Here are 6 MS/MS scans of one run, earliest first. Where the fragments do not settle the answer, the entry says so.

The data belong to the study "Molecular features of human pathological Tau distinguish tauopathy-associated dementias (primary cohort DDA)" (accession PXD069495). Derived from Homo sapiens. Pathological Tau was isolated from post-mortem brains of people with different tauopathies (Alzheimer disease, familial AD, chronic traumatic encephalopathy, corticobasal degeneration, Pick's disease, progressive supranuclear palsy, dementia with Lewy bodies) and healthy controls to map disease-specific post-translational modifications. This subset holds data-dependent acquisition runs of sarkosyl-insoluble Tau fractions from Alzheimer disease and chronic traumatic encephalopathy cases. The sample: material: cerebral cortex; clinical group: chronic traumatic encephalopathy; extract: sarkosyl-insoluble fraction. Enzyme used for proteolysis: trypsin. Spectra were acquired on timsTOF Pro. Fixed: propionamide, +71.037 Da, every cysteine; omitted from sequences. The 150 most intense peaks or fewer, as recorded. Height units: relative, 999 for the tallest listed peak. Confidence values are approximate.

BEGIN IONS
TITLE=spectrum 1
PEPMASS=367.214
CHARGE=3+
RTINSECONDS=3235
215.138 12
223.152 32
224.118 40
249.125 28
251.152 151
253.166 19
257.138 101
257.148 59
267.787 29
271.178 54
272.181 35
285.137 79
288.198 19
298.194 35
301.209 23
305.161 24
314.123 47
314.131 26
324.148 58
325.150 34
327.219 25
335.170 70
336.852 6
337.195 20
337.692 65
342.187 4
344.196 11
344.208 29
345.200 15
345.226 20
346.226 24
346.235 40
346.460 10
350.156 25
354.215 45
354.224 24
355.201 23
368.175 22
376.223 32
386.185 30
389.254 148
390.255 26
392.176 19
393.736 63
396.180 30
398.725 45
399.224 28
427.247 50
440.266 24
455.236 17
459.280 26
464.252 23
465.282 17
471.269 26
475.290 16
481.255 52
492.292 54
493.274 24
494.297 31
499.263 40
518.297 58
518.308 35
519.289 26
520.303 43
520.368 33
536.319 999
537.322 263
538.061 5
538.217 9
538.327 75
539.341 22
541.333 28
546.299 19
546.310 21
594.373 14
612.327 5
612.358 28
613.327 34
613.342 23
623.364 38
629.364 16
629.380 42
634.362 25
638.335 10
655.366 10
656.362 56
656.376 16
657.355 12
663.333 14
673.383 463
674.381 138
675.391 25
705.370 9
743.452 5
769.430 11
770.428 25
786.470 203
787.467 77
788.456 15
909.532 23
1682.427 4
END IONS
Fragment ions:
y4 536.32
y5 673.38
y4 isotope 537.32
y6 786.47
LH internal 251.15
y3 389.25
y5 isotope 674.38
HF internal 285.14
y6 isotope 787.47
y4 2nd isotope 538.33
y6(2+) 393.74
y5-NH3 656.36
y2-NH3 271.18
y4-H2O 518.31
HFT internal 386.19
FT internal 249.13
y3 isotope 390.26
y4-NH3 519.29
HFT-H2O internal 368.18
y5(2+) 337.20
b5-H2O 546.30
y6-NH3 769.43
y5-H2O 655.37
Possible peptides:
#1 AEILHFTLR	confident

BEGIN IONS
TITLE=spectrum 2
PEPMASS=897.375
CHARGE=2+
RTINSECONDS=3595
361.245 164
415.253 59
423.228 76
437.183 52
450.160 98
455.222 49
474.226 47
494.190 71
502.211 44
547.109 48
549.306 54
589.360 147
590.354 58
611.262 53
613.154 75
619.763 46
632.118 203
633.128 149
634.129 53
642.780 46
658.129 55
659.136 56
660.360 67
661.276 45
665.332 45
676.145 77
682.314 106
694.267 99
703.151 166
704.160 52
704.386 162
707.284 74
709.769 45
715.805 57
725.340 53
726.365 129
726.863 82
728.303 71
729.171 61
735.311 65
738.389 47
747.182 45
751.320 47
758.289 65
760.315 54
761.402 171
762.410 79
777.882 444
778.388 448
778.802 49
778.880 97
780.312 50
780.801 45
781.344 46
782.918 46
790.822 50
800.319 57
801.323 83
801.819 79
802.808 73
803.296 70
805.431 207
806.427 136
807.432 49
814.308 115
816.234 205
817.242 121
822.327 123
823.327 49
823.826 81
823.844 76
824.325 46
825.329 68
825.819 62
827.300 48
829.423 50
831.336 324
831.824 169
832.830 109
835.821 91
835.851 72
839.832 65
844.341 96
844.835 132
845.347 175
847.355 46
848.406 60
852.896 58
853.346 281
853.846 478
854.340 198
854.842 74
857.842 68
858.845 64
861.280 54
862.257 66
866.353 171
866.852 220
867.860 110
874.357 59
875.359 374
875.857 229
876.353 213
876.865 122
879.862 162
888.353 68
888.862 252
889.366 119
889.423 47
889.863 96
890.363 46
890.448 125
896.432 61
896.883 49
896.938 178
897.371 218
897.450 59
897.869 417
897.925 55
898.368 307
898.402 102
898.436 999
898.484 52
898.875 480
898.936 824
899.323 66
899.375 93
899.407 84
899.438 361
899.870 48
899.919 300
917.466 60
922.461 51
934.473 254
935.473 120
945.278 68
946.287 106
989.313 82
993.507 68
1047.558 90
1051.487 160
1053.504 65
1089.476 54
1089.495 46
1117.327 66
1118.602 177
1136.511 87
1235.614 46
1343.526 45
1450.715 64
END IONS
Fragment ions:
precursor(2+) isotope 897.87
y14-H2O(2+) 831.34
precursor(2+) 2nd isotope 898.37
y8 934.47
precursor-NH3(2+) 888.86
precursor(2+) 897.37
y7 805.43
y10 1118.60
y14-NH3(2+) 831.82
y3 361.25
y6 704.39
y5 589.36
y7 isotope 806.43
y8 isotope 935.47
precursor-NH3(2+) isotope 889.37
precursor-NH3(2+) 2nd isotope 889.86
y9 1047.56
b8 989.31
b5 676.15
b4 494.19
precursor-H2O(2+) 888.35
b6-H2O 729.17
y8-NH3 917.47
b5-H2O 658.13
y7 2nd isotope 807.43
precursor-NH3(2+) 3rd isotope 890.36
b6 747.18
Possible peptides:
#1 NYTDEAIETDDLTIK with an iron(III) ion in place of three protons (+52.911 Da) (unlocalised)	probable

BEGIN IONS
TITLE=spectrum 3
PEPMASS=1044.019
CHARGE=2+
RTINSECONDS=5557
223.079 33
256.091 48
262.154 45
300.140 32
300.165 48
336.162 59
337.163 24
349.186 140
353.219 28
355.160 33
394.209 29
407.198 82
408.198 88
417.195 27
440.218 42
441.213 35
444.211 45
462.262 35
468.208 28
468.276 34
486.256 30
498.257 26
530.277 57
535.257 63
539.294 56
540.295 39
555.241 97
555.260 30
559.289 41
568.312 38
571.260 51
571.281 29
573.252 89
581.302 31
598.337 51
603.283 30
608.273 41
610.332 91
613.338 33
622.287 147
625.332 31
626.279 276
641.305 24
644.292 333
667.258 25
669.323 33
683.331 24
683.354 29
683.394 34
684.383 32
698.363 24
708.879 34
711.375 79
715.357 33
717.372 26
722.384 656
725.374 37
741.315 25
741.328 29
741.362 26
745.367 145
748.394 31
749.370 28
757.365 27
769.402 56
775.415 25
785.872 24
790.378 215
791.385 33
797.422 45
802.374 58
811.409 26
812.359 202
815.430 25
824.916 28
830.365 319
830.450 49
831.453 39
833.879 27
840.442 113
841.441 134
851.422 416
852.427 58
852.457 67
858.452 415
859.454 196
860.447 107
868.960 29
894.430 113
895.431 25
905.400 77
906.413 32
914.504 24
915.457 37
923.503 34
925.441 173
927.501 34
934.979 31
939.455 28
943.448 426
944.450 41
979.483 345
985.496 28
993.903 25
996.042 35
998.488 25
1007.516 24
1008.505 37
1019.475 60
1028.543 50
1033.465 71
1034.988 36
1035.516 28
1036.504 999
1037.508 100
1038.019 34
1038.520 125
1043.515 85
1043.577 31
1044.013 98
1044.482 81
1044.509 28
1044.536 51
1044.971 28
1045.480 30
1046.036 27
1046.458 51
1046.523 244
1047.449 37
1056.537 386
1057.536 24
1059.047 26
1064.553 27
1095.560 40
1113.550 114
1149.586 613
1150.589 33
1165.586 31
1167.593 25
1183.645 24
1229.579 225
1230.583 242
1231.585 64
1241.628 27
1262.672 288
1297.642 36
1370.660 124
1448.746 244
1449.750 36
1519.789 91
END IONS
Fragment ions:
b8 858.45
b14-NH3 1448.75
y13 isotope 1230.58
y13 1229.58
y9 790.38
b8 isotope 859.45
y7 622.29
b8-H2O 840.44
precursor(2+) 1044.01
b6 610.33
y4 407.20
b7 711.38
y10 905.40
y11 1033.47
y13 2nd isotope 1231.59
y6 535.26
y3 336.16
b5 539.29
b2 300.17
b5 isotope 540.30
b12 1297.64
b14-NH3 isotope 1449.75
y9 isotope 791.39
y2 223.08
b11-NH3 1165.59
precursor(2+) isotope 1044.51
precursor-NH3(2+) 1035.52
y3 isotope 337.16
Possible peptides:
#1 WLPAAATFPVQDPASGAALGM[Oxidation]	confident

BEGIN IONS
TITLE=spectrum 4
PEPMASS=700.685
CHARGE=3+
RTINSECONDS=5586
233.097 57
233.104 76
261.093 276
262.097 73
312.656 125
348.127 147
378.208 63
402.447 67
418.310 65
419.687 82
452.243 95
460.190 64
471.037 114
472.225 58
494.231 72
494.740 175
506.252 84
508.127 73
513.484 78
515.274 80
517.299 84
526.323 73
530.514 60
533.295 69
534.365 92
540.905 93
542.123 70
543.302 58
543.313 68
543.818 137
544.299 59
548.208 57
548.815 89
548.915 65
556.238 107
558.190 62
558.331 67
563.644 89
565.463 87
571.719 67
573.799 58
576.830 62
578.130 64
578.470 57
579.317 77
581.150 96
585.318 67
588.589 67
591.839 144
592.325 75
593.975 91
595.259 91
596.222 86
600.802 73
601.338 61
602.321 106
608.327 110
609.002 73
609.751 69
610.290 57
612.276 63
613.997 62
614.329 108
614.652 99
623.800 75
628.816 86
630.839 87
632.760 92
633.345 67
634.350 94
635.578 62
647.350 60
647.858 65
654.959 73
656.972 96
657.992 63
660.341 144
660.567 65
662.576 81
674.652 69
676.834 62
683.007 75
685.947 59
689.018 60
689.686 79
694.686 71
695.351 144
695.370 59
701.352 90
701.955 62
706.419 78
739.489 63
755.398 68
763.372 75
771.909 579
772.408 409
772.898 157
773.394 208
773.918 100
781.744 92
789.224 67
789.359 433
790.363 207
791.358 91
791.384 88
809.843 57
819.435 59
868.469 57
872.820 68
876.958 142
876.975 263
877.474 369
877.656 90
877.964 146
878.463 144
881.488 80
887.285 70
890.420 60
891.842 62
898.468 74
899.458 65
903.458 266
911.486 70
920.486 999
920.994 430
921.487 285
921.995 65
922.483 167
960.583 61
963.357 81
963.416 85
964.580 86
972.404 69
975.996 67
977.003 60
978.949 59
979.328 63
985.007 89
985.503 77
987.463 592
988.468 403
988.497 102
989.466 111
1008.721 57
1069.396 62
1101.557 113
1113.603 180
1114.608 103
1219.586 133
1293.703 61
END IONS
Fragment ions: none
Possible peptides: no reliable match

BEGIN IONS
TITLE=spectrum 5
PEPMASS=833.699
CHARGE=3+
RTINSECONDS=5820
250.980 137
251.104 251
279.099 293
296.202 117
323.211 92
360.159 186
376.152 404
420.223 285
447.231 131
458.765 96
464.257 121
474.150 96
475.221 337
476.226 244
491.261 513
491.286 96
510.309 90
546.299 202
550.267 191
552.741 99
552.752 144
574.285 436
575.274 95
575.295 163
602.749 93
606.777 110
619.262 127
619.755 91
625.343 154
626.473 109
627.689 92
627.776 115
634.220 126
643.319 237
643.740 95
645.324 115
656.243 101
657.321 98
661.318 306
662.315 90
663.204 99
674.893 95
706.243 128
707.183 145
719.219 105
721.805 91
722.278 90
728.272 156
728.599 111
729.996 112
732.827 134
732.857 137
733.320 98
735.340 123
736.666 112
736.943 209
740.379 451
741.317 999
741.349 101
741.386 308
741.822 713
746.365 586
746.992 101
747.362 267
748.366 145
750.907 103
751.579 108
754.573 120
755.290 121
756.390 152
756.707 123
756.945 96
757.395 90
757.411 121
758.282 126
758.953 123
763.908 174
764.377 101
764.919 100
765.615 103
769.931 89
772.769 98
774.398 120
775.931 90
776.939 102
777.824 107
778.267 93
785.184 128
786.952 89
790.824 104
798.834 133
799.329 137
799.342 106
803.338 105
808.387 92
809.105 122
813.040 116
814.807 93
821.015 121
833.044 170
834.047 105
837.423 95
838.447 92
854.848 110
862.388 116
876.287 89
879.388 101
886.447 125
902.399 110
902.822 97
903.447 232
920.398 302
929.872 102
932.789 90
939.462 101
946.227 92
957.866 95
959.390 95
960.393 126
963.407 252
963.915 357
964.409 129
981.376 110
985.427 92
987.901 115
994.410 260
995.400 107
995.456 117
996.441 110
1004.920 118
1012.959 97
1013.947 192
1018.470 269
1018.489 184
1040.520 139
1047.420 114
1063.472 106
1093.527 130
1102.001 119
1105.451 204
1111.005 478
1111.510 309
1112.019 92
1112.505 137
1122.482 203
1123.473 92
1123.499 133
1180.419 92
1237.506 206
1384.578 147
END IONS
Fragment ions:
y12(2+) 741.32
y12(2+) isotope 741.82
y6-H2O 746.37
y4 491.26
y19(2+) 1111.01
b5 574.29
b3 376.15
y16(2+) isotope 963.92
b4 475.22
y19(2+) isotope 1111.51
b6 661.32
b2 279.10
y3 420.22
b9 1018.47
y6-H2O isotope 747.36
y8 994.41
y16(2+) 963.41
a2 251.10
b6-H2O 643.32
b8 903.45
y10 1237.51
y9-NH3 1105.45
y9 1122.48
b7-H2O 756.39
y11 1384.58
y6-H2O 2nd isotope 748.37
y13(2+) isotope 799.33
y13(2+) 798.83
y16(2+) 2nd isotope 964.41
y10(2+) 619.26
b7 774.40
y19-H2O(2+) 1102.00
y7-NH3 862.39
y14-NH3(2+) 854.85
y13(2+) isotope 799.34
y6 764.38
y7 879.39
y9-H2O(2+) 552.74
y17(2+) 1012.96
y19(2+) 2nd isotope 1112.02
b7-H2O isotope 757.40
Possible peptides:
#1 DYPVVSIEDPFDQDDW[Oxidation]AAWSK	likely

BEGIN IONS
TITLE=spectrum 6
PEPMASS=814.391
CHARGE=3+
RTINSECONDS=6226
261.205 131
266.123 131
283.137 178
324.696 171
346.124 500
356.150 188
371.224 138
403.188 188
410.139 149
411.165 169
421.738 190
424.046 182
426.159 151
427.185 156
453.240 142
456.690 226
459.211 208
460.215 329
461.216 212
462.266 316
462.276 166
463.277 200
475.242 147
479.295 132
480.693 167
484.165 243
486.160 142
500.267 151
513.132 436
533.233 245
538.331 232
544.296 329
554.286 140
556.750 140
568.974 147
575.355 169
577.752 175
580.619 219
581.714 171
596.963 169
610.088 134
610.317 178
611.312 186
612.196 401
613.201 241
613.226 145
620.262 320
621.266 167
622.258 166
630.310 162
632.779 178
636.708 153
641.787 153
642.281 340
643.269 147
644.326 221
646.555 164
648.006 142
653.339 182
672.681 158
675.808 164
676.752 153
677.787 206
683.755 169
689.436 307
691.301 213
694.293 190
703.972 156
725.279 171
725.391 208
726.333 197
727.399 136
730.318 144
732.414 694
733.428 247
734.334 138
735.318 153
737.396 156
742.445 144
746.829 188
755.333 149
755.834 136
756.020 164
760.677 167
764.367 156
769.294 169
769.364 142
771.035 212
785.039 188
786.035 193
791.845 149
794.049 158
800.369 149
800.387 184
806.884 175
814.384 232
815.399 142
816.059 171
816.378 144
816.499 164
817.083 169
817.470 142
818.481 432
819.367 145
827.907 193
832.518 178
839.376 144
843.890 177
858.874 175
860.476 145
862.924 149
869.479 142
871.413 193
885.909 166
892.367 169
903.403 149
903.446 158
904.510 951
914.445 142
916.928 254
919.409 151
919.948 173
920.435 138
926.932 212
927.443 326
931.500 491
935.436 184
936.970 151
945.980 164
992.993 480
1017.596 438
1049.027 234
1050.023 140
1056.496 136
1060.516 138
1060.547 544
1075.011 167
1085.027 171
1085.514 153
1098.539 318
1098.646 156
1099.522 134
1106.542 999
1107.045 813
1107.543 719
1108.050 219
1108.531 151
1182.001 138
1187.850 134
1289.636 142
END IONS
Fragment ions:
y6 732.41
y9 1060.55
b3 346.12
y8 931.50
precursor(3+) 814.38
y16-NH3(2+) 926.93
b4 459.21
y14(2+) 827.91
y15(2+) 871.41
y7-H2O(2+) 421.74
y16(2+) 935.44
y4-H2O 500.27
y14-NH3(2+) 819.37
y7 860.48
b7-H2O 769.36
b5-H2O 554.29
y3-H2O 371.22
Possible peptides:
#1 TEDLIQSVLTEVEAQTIEELK and an iron(III) ion in place of three protons (+52.911 Da), position not fixed by the fragments	possible